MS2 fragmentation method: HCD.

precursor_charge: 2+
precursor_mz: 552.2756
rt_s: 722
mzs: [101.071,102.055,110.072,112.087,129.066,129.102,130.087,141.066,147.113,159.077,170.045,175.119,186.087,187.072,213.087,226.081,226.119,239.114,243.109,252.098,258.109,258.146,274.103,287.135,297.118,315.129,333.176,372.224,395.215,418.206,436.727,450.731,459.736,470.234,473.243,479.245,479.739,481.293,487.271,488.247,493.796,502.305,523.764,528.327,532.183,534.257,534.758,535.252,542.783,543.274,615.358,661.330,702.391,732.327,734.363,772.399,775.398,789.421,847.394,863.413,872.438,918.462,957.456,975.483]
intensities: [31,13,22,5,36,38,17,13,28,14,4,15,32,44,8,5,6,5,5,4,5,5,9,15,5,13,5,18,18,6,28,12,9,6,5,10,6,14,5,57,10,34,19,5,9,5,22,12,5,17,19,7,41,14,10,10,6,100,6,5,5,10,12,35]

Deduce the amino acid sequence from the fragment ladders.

In neutral form, the 2+ precursor at m/z 552.2756 has a mass of 1102.537 Da.

y series (read from the C-terminus; start 19.018, water plus a proton):
y1 147.113: +128.095 = K
y3 372.224: +225.111 = possibly P + Q (order not shown)
y4 528.327: +156.103 = R
y5 615.358: +87.031 = S
y6 702.391: +87.033 = S
y7 789.421: +87.030 = S
y8 918.462: +129.041 = E
y9 975.483: +57.021 = G
What remains between the final y ion and the whole peptide (MH+)? 128.06 = possibly Q, or A + G (order not shown)

b ladder, read from the N-terminal end, beginning with a proton (1.007):
b ion 129.066: +128.059 = possibly Q, or A + G (order not shown)
b ion 186.087: +57.021 = G
b ion 315.129: +129.042 = E
b ion 732.327: +417.198 = residues left unassigned
End of the b ladder to MH+ - H2O: 353.21 = residues left unassigned

What the steps support is {128.059}GESSSR{225.111}K; they leave the rest open.

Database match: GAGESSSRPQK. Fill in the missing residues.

128.059: GA, 128.059 by calculation
225.111: PQ, 225.111 by calculation
Peptide mass: 1102.537 Da (calculated).

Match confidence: almost certain, 99%
Fragment annotation:
101.071  a2
102.055  imm. E
112.087  imm. R-NH3
129.066  b2
129.102  y1-H2O
130.087  y1-NH3
147.113  y1
159.077  int(GE-CO)
186.087  b3
187.072  int(GE)
226.119  int(PQ)
258.109  int(AGE)
258.146  y2-NH3
274.103  int(GES)
287.135  a4
297.118  b4-H2O
315.129  b4
372.224  y3
395.215  y7 2+
418.206  int(SSSR)
450.731  y8-H2O 2+
459.736  y8 2+
479.245  y9-H2O 2+
488.247  y9 2+
523.764  y10 2+
528.327  y4
543.274  precursor-H2O 2+
615.358  y5
702.391  y6
732.327  b8
772.399  y7-NH3
789.421  y7
918.462  y8
975.483  y9